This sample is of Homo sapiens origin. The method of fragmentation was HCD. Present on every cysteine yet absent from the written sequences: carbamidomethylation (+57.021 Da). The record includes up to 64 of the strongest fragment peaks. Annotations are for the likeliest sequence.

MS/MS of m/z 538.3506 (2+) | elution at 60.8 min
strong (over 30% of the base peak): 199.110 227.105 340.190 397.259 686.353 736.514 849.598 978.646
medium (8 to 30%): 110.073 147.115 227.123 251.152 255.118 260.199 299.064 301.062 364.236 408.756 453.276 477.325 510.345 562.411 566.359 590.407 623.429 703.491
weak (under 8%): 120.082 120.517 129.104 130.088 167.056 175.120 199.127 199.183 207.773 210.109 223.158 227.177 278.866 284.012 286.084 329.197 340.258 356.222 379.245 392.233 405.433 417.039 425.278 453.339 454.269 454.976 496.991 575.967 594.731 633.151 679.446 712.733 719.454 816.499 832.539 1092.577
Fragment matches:
* 147.115 = y1 +K
* 260.199 = y2 +L
* 397.259 = y3 +H
* 510.345 = y4 +I
* 623.429 = y5 +I
* 736.514 = y6 +L
* 849.598 = y7 +I
* 978.646 = y8 +E
* 227.105 = b2 +PE
* 340.190 = b3 +I
* 453.276 = b4 +L
* 566.359 = b5 +I
* 679.446 = b6 +I
* 816.499 = b7 +H
* 408.756 = b7²⁺
* 129.104 = y1-H2O
* 130.088 = y1-NH3
* 199.110 = a2
* 425.278 = a4
* 199.183 = IL-CO internal
* 223.158 = IH-CO internal
* 227.177 = IL internal
* 251.152 = IH internal
* 356.222 = EIL internal
* 364.236 = IIH internal
* 477.325 = LIIH internal
* 110.073 = H immonium
Potential peptides:
- PEILIIHLK (0.99)
Modified residues: none
Formula: C52H90N12O12
Intensity explained: 78%
Cleavages seen: 8 of 8
From protein: Ubiquitin carboxyl-terminal hydrolase 11 (USP11, P51784)
Protein positions: 821-829
Protein's organism: Homo sapiens
Neutral mass: 1074.687 Da
Stretches of unproven order: none